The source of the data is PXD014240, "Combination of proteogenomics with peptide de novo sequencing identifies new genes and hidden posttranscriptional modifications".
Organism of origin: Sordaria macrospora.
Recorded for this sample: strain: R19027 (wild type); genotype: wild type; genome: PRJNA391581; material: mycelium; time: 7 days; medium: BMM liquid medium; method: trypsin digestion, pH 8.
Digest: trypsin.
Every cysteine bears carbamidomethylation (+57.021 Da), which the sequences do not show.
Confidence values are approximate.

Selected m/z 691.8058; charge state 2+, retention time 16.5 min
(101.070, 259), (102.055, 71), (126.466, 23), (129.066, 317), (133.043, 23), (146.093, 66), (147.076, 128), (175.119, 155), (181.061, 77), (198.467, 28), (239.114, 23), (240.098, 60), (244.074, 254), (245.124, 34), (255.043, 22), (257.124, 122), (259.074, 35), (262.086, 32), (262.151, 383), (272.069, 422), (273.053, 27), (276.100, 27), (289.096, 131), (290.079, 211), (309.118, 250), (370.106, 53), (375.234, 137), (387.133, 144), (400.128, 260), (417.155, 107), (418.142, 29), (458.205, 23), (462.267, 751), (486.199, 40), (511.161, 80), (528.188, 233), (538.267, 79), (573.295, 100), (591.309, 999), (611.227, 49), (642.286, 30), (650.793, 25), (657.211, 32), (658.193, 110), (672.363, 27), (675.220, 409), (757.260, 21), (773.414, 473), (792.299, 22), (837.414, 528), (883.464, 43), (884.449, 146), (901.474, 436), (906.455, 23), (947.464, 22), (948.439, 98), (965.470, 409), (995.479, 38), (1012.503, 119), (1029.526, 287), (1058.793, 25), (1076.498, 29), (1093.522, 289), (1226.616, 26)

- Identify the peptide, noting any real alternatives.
  ECQQM[Oxidation]VESLSR, probability 99%

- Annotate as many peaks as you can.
  591.309 → y5
462.267 → y4
837.414 → y7
773.414 → y7-CH4SO
901.474 → y8-CH4SO
272.069 → b2-H2O
675.220 → b5-H2O
965.470 → y8
262.151 → y2
1093.522 → y9
1029.526 → y9-CH4SO
400.128 → b3-H2O
101.070 → Q immonium
528.188 → b4-H2O
290.079 → b2
175.119 → y1
375.234 → y3
289.096 → internal CQ
257.124 → internal QQ
417.155 → internal CQQ
573.295 → y5-H2O
948.439 → y8-NH3
538.267 → y9-H2O++
102.055 → a1
245.124 → y2-NH3
262.086 → a2
1076.498 → y9-NH3
418.142 → b3
276.100 → internal QM[Oxidation]
672.363 → y6-H2O
133.043 → C(cam) immonium
792.299 → b6
947.464 → y8-H2O